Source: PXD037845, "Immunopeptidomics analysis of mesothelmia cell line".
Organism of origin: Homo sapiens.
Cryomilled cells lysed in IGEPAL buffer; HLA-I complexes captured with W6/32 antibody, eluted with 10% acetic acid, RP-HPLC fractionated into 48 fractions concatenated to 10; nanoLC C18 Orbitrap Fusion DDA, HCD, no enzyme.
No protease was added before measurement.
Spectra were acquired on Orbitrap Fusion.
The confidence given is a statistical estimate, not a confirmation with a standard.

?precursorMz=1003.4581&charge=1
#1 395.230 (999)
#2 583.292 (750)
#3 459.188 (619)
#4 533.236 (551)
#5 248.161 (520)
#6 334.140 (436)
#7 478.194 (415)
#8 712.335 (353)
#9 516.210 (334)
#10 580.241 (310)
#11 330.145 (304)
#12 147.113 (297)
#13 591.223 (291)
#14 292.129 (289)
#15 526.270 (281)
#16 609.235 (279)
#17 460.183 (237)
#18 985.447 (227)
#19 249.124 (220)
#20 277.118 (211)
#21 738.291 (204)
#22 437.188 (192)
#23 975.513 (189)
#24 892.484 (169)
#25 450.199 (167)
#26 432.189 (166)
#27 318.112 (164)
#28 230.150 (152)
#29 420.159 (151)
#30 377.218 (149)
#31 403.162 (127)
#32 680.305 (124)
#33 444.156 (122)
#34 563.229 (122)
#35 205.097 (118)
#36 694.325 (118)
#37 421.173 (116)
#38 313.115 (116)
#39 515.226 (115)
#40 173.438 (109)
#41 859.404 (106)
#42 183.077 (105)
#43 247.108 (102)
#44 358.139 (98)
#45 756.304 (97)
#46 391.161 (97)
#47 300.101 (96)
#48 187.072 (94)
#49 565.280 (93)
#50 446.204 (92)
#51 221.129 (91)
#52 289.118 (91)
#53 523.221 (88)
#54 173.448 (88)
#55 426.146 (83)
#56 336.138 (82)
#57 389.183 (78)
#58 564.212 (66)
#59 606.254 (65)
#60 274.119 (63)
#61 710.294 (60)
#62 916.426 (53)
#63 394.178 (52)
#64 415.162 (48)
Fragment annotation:
147.113  y1
187.072  int(EG)
205.097  int(GF)
221.129  int(FT-CO)
230.150  y2-H2O
248.161  y2
249.124  int(FT)
277.118  int(FE)
292.129  b3
300.101  int(EGM-H2O)
318.112  int(EGM)
334.140  int(GFE)
336.138  int(GMF)
377.218  y3-H2O
391.161  int(GFEG)
395.230  y3
403.162  b4-H2O
421.173  b4
437.188  int(GMFT)
450.199  a5
460.183  b5-H2O
478.194  b5
526.270  y4
565.280  y5-H2O
583.292  y5
591.223  b6-H2O
609.235  b6
694.325  y6-H2O
712.335  y6
738.291  b7-H2O
756.304  b7
859.404  y7
916.426  y8
985.447  precursor-H2O
Assignment: SGFEGMFTK, probability 99%
Modifications: none; Molecular formula: C45H66N10O14S; Monoisotopic mass: 1002.4481 Da; Explained intensity: 63%; From protein: E3 SUMO-protein ligase RanBP2 (RANBP2, P49792); Neutral mass: 1002.451 Da; Residues the ladder does not order: none